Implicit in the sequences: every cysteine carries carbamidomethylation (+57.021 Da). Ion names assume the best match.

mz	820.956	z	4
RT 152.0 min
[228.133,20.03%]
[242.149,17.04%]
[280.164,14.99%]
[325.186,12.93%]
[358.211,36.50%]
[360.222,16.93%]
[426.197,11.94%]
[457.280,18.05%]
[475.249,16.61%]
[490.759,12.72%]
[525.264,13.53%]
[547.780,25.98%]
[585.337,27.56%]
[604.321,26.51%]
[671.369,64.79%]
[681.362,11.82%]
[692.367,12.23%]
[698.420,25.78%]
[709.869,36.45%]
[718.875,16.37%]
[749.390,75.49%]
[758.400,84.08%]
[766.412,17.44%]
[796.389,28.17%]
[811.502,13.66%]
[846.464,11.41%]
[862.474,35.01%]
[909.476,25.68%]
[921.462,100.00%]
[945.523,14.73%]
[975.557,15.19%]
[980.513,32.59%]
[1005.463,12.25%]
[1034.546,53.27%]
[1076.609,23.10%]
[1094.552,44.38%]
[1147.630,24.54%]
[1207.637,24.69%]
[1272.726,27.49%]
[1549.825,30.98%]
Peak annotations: 228.133 [int IN], 242.149 [int LQ], 325.186 [int PIN], 358.211 [int PLF], 360.222 [y3], 426.197 [int PVDN], 457.280 [int PLFV], 475.249 [y4], 490.759 [b9²⁺], 525.264 [int PVDNV], 547.780 [b10²⁺], 585.337 [int PLFVQ], 604.321 [b11²⁺], 671.369 [y6], 681.362 [int PINRAE], 698.420 [int PLFVQL], 709.869 [b13-H2O²⁺], 718.875 [b13²⁺], 758.400 [y7], 766.412 [b14-H2O²⁺], 796.389 [b7], 909.476 [b8], 921.462 [y8], 980.513 [b9], 1034.546 [y9], 1094.552 [b10], 1147.630 [y10], 1207.637 [b11], 1549.825 [b14]
Call: DPINRAEIANLQTIPLFVQLLYSPVDNVK [99%]
Mods: none; Elemental formula: C150H242N38O44; Protein's organism: Sparus aurata; Precursor neutral mass: 3279.795 Da

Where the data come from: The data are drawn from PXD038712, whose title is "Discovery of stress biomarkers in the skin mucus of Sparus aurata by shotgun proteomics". Source species: Sparus aurata. Conditions of this sample: material: skin mucus; treatment: hypoxia. The protease used was trypsin. What were the spectra measured on? Q Exactive.